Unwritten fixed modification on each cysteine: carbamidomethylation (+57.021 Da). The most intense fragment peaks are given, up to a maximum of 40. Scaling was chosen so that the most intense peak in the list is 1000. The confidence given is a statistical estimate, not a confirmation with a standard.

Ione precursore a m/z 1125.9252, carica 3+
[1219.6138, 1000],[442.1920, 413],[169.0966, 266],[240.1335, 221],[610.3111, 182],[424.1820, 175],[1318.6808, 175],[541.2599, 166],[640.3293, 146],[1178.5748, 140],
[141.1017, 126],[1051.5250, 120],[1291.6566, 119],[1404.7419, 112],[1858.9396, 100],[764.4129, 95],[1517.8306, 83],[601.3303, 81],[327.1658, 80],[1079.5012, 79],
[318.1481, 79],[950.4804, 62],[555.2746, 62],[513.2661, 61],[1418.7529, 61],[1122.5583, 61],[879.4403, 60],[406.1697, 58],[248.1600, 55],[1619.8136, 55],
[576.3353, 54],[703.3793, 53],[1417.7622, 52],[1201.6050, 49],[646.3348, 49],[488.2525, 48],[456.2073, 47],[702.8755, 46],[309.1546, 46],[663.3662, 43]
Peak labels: 141.1017 -> internal PA-CO; 169.0966 -> internal PA; 240.1335 -> internal PAA; 248.1600 -> y2; 318.1481 -> b3; 327.1658 -> internal PAAS; 442.1920 -> internal PAASD; 456.2073 -> internal PATAD; 488.2525 -> b5; 541.2599 -> internal PAASDV; 576.3353 -> y5; 610.3111 -> y12(2+); 646.3348 -> y6-NH3; 663.3662 -> y6; 764.4129 -> y7; 879.4403 -> y8; 950.4804 -> y9; 1051.5250 -> y10; 1079.5012 -> b10; 1122.5583 -> y11; 1178.5748 -> b11; 1201.6050 -> y12-H2O; 1219.6138 -> y12; 1291.6566 -> b12; 1318.6808 -> y13; 1404.7419 -> b13; 1417.7622 -> y14; 1517.8306 -> b14; 1619.8136 -> y16; 1858.9396 -> y19
Peptide: VAM[+15.9949]LGLTFDDVLLLPAASDVVPATADTSSQLTK
Confidence in the match: secure
Alternative assignments: none found
Calculated mass: 3374.7531 Da
Mass error: +0.2 ppm
Share of listed intensity explained: 84%
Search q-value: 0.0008
Precursor neutral mass: 3374.754 Da
Order taken from the database: V1-M3, L4-G5, L6-D10, P15-A17, S18-D19, S29-L31, T32-K33

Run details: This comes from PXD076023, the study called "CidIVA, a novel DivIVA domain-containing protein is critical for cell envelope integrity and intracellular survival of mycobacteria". Sample conditions: organism: Mycobacterium smegmatis; material: cell lysate immunoprecipitate; treatment: anti-FLAG pull-down; time: 12 h growth. The proteins had been digested by trypsin. Acquired on orbitrap with HCD.